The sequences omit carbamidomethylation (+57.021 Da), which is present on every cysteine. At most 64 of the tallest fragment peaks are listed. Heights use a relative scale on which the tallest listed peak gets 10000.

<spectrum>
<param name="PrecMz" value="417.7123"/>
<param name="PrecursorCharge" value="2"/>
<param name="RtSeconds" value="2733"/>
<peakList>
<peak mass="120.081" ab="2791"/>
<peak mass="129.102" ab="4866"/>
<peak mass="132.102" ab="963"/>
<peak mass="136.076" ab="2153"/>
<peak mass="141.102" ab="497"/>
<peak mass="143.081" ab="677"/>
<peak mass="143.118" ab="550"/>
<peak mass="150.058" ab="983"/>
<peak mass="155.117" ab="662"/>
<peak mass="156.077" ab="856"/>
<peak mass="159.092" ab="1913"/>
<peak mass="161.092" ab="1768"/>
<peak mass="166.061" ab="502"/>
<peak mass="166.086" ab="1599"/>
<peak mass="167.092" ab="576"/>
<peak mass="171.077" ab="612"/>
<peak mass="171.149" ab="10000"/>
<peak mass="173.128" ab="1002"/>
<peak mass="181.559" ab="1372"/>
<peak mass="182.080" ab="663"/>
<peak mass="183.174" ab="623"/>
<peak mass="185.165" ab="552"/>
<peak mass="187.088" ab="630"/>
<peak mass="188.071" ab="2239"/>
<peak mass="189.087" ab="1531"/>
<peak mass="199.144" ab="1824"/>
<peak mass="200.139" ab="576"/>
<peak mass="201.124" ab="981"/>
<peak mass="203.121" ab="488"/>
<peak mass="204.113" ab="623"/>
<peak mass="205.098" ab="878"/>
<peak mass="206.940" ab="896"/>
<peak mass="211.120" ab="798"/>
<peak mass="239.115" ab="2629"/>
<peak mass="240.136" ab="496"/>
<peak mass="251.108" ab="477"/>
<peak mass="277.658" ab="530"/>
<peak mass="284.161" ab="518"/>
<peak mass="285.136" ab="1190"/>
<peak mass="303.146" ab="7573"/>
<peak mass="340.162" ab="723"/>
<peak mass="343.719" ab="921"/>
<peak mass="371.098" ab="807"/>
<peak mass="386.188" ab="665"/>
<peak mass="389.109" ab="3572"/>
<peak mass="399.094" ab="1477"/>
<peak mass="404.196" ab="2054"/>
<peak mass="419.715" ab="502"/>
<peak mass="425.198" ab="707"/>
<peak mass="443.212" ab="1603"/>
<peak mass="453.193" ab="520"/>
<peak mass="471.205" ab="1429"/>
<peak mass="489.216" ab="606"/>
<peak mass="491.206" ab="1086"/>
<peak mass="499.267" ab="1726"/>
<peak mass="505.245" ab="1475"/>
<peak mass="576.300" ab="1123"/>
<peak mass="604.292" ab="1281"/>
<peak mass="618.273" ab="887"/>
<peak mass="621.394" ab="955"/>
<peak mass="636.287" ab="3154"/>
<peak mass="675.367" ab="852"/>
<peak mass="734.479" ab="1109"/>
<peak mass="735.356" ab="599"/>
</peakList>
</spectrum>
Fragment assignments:
m/z 120.081: immonium F
m/z 166.086: y1
m/z 171.149: a2
m/z 199.144: b2
m/z 285.136: y2-H2O
m/z 303.146: y2
m/z 340.162: int. TTH
m/z 386.188: y3-H2O
m/z 404.196: y3
m/z 471.205: int. MTTH
m/z 505.245: y4
m/z 618.273: y5-H2O
m/z 636.287: y5
m/z 735.356: y6
Assignment: VVMTTHF
Est. probability: 99%
Mods: none; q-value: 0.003; Neutral mass: 833.410 Da

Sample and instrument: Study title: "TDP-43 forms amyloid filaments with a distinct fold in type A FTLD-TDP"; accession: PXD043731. Sample source (organism): Homo sapiens. The digesting enzyme was chymotrypsin. Instrument: Orbitrap Eclipse (fragmentation by HCD).